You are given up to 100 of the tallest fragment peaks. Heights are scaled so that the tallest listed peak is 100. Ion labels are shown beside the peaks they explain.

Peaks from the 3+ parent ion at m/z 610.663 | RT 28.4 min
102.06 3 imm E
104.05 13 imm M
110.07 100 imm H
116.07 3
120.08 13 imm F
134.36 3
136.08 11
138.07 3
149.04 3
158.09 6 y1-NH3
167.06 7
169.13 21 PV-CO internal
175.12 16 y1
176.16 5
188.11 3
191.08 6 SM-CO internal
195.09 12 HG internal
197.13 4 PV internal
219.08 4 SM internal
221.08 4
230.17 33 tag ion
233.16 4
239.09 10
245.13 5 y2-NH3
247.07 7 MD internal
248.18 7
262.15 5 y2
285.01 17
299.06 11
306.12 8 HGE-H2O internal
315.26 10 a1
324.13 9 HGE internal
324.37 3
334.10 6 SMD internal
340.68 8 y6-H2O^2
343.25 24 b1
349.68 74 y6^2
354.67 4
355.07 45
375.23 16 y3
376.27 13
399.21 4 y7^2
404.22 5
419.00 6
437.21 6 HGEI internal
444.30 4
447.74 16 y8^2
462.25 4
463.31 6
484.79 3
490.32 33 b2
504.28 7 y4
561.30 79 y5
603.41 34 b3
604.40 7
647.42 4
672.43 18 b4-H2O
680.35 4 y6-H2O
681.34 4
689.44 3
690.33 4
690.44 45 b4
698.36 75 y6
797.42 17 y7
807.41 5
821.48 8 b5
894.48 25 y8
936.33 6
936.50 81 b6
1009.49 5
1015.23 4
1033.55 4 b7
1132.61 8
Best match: (tmt)-LFLSMDPVHGEISR
Certainty: 0.99
Modifications: a TMT 6/10/11-plex tag on the N-terminus
Elemental formula: C79[13C]4H133N20[15N]O23S
Intensity explained: 79%
Backbone bonds with an ion: 13 of 13
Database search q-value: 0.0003
Protein: Midasin (MDN1, A0A8V0XG49)
Position in protein: 2282-2295
Measured neutral mass: 1828.967 Da
Order not shown by the fragments: none

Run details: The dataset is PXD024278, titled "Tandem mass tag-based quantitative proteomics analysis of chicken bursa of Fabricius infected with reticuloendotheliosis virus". The sample was prepared from Gallus gallus. Conditions of this sample: strain: specific-pathogen-free chicken; material: bursa of Fabricius; fraction: 5. The peptides come from proteins digested with trypsin. Spectra were recorded on Q Exactive Plus using HCD fragmentation.